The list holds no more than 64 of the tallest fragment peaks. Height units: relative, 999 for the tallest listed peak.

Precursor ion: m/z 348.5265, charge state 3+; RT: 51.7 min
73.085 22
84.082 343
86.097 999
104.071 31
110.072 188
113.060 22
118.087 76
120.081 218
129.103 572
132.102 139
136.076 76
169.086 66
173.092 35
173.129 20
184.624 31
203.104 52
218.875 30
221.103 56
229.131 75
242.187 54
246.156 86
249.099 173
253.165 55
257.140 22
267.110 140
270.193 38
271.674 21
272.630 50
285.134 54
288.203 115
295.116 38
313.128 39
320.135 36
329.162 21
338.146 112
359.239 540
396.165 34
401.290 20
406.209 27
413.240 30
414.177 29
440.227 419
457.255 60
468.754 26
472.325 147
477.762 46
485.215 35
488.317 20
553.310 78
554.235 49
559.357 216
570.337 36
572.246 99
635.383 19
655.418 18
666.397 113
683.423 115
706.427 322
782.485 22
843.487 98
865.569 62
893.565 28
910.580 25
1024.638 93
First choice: AEHFSIIRA
Certainty: 0.99
Lower-ranked matches: none
Calculated monoisotopic mass: 1042.5560 Da; Mass error: +1.6 ppm; Matched intensity: 56%; Bonds covered: 7 of 8; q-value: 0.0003; From protein: RNA-binding protein MEX3D (MEX3D, Q86XN8); Position in protein: 244-252; Taxon: Homo sapiens
Labelled peaks:
86.097  immonium L/I
110.072  immonium H
120.081  immonium F
173.092  a2
229.131  y2-NH3
246.156  y2
249.099  EH-H2O internal
257.140  HF-CO internal
267.110  EH internal
270.193  IR internal
285.134  HF internal
320.135  b3-H2O
338.146  b3
359.239  y3
396.165  EHF-H2O internal
413.240  y7-H2O 2+
414.177  EHF internal
468.754  b8-H2O 2+
472.325  y4
477.762  b8 2+
485.215  b4
554.235  b5-H2O
559.357  y5
572.246  b5
706.427  y6
843.487  y7
Further peaks fit a co-eluting peptide: KRGDILKVL, 3+, precursor 347.90. Ions: y1 132.102, b4 457.255, b5 570.337, b6 683.423, b8 910.580

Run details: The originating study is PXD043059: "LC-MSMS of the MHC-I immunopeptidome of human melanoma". The biological material was derived from Homo sapiens. Protease digestion: not performed. Spectra were acquired on orbitrap.